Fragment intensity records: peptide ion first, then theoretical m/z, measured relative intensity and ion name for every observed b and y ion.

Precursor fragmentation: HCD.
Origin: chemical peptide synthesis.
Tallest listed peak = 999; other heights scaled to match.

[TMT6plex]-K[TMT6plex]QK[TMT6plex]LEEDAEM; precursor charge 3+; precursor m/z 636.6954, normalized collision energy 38
150.058 / 615 y1; 294.218 / 115 b1 2+; 358.247 / 231 b2 2+
536.876 / 115 b3 2+; 587.428 / 38 b1; 657.939 / 154 b5 2+
722.461 / 115 b6 2+; 779.974 / 999 b7 2+; 815.493 / 192 b8 2+
880.014 / 115 b9 2+

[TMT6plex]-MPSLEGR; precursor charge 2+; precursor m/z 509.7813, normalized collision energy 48
175.119 / 490 y1; 232.140 / 999 y2; 361.211 / 729 b1
458.263 / 80 b2; 474.267 / 70 y4; 545.295 / 420 b3
561.299 / 100 y5; 658.352 / 320 y6; 787.422 / 20 b5

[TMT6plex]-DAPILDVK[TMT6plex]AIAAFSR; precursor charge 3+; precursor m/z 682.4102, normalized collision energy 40
175.119 / 390 y1; 262.151 / 70 y2; 345.197 / 819 b1
409.219 / 60 y3; 416.234 / 659 b2; 480.257 / 70 y4
513.287 / 120 b3; 546.840 / 90 y8 2+; 551.294 / 140 y5
596.374 / 999 y9 2+; 626.371 / 310 b4; 653.888 / 70 y10 2+
655.908 / 210 b8 2+; 664.378 / 100 y6; 691.426 / 280 b9 2+
710.430 / 100 y11 2+; 735.415 / 170 y7; 739.455 / 100 b5
747.968 / 120 b10 2+; 766.972 / 10 y12 2+; 783.487 / 180 b11 2+
815.498 / 230 y13 2+; 819.006 / 100 b12 2+; 851.017 / 170 y14 2+
854.482 / 390 b6; 892.540 / 10 b13 2+; 936.056 / 70 b14 2+
953.551 / 50 b7; 1092.673 / 40 y8; 1191.741 / 30 y9
1306.768 / 40 y10; 1419.852 / 20 y11

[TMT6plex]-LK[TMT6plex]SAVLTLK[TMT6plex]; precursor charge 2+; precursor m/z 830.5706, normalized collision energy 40
343.254 / 190 b1; 376.276 / 999 y1; 489.360 / 220 y2
535.871 / 60 b6 2+; 586.394 / 80 b7 2+; 590.407 / 190 y3
700.512 / 190 b2; 703.492 / 170 y4; 787.544 / 170 b3
802.560 / 80 y5; 858.581 / 270 b4; 873.597 / 100 y6
957.650 / 330 b5; 960.629 / 120 y7; 1070.734 / 230 b6
1171.781 / 160 b7

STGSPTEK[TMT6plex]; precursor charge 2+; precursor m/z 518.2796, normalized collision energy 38
189.087 / 300 b2; 246.108 / 70 b3; 333.140 / 80 b4
352.213 / 769 y4 2+; 376.276 / 330 y1; 395.729 / 40 y5 2+
505.318 / 390 y2; 606.366 / 430 y3; 703.419 / 999 y4
790.451 / 30 y5; 847.472 / 160 y6

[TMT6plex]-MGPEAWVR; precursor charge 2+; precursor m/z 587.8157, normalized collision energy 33
175.119 / 999 y1; 274.187 / 70 y2; 361.211 / 410 b1
418.232 / 200 b2; 460.267 / 40 y3; 515.285 / 30 b3
531.304 / 529 y4; 644.328 / 470 b4; 715.365 / 589 b5
757.399 / 110 y6; 814.421 / 380 y7; 901.444 / 400 b6
1000.512 / 210 b7

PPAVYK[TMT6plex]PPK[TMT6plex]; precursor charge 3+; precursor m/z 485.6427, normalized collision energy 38
195.113 / 50 b2; 237.168 / 20 y2 2+; 266.150 / 80 b3
285.694 / 70 y3 2+; 365.218 / 70 b4; 376.276 / 579 y1
443.273 / 120 b6 2+; 464.323 / 290 y4 2+; 473.328 / 380 y2
528.282 / 40 b5; 545.855 / 519 y5 2+; 570.381 / 999 y3
595.389 / 420 y6 2+; 630.908 / 539 y7 2+; 679.434 / 619 y8 2+
927.639 / 30 y4

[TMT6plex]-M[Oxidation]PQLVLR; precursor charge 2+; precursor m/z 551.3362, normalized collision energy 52
175.119 / 999 y1; 288.203 / 130 y2; 377.206 / 170 b1
387.271 / 80 y3; 500.355 / 90 y4; 602.317 / 60 b3
628.414 / 50 y5; 715.401 / 20 b4; 725.467 / 310 y6

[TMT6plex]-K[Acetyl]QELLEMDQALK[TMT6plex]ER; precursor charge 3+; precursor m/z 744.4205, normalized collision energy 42
175.119 / 749 y1; 264.671 / 60 b2 2+; 304.162 / 110 y2
329.192 / 220 b3 2+; 331.213 / 40 y3 2+; 385.734 / 60 b4 2+
387.755 / 60 y4 2+; 400.276 / 839 b1; 423.274 / 90 y5 2+
487.303 / 639 y6 2+; 528.334 / 500 b2; 544.817 / 40 y7 2+
610.337 / 60 y8 2+; 657.377 / 999 b3; 661.419 / 110 y3
674.858 / 30 y9 2+; 770.461 / 639 b4; 774.503 / 80 y4
845.541 / 80 y5; 883.545 / 240 b5; 916.493 / 30 y13 2+
973.599 / 210 y6; 1012.588 / 200 b6; 1088.626 / 90 y7
1219.667 / 50 y8; 1258.655 / 70 b8; 1348.709 / 40 y9
1461.793 / 40 y10

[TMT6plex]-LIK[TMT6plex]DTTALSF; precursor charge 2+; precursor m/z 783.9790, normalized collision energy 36
166.086 / 60 y1; 253.118 / 90 y2; 343.254 / 160 b1
456.338 / 80 b2; 515.339 / 150 b5 2+; 565.863 / 599 b6 2+
601.381 / 999 b7 2+; 657.924 / 490 b8 2+; 701.440 / 230 b9 2+
813.596 / 10 b3; 928.623 / 50 b4; 1029.671 / 30 b5
1111.620 / 40 y8; 1130.719 / 50 b6; 1201.756 / 50 b7
1224.704 / 50 y9; 1314.840 / 10 b8

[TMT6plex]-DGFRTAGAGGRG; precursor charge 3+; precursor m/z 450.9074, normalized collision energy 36
209.114 / 30 y5 2+; 345.197 / 240 b1; 346.183 / 210 y4
353.198 / 290 b4 2+; 401.718 / 30 y9 2+; 402.219 / 250 b2
403.722 / 40 b5 2+; 417.220 / 240 y5; 439.240 / 70 b6 2+
467.751 / 70 b7 2+; 474.242 / 779 y6; 475.252 / 170 y10 2+
503.269 / 120 b8 2+; 503.762 / 999 y11 2+; 531.780 / 160 b9 2+
545.279 / 410 y7; 549.287 / 310 b3; 560.291 / 310 b10 2+
646.327 / 380 y8

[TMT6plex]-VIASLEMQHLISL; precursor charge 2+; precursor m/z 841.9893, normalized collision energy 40
110.071 / 919 imm H; 219.134 / 10 y2; 329.239 / 190 b1
442.323 / 170 b2; 513.360 / 180 b3; 600.392 / 260 b4
619.842 / 60 b9 2+; 713.476 / 230 b5; 842.518 / 999 b6
973.559 / 250 b7; 1083.587 / 10 y9; 1101.618 / 260 b8